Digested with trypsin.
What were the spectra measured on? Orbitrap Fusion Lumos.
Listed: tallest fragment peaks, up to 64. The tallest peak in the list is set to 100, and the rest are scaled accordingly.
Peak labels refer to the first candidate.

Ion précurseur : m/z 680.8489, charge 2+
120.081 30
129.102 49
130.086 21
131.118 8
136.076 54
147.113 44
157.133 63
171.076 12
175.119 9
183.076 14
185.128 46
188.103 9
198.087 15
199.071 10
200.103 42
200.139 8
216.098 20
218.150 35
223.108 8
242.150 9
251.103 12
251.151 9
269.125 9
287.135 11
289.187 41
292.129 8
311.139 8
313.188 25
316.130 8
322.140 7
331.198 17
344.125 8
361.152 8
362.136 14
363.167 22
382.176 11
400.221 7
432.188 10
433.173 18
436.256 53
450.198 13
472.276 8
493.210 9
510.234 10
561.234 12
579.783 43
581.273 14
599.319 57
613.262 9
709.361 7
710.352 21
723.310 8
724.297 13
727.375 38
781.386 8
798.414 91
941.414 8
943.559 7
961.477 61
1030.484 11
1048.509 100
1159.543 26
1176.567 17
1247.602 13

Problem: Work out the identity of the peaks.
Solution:
147.113,y1 +K
218.150,y2 +A
289.187,y3 +A
436.256,y4 +F
599.319,y5 +Y
727.375,y6 +Q
798.414,y7 +A
961.477,y8 +Y
1048.509,y9 +S
1176.567,y10 +Q
1247.602,y11 +A
185.128,b2 +LA
313.188,b3 +Q
400.221,b4 +S
129.102,y1-H2O
130.086,y1-NH3
200.139,y2-H2O
710.352,y6-NH3
781.386,y7-NH3
1159.543,y10-NH3
579.783,y10-H2O(2+)
157.133,a2
188.103,int(QS-CO)
198.087,int(QS-H2O)
200.103,int(AQ)
216.098,int(QS)
223.108,int(SY-CO)
251.103,int(SY)
269.125,int(AQS-H2O)
287.135,int(AQS)
292.129,int(QY)
311.139,int(YF)
322.140,int(SYA)
363.167,int(YAQ)
382.176,int(YFA)
450.198,int(AQSY)
510.234,int(AQYF)
120.081,immonium F
136.076,immonium Y

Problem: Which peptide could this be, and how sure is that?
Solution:
1. LAQSYAQYFAAK (confidence 0.99)

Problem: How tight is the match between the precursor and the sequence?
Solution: Using the theoretical m/z of 680.8484, one obtains an error of +0.7 ppm.

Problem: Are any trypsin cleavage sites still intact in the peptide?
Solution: No, none.

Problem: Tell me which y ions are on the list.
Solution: y1, y2, y3, y4, y5, y6, y7, y8, y9, y10 and y11.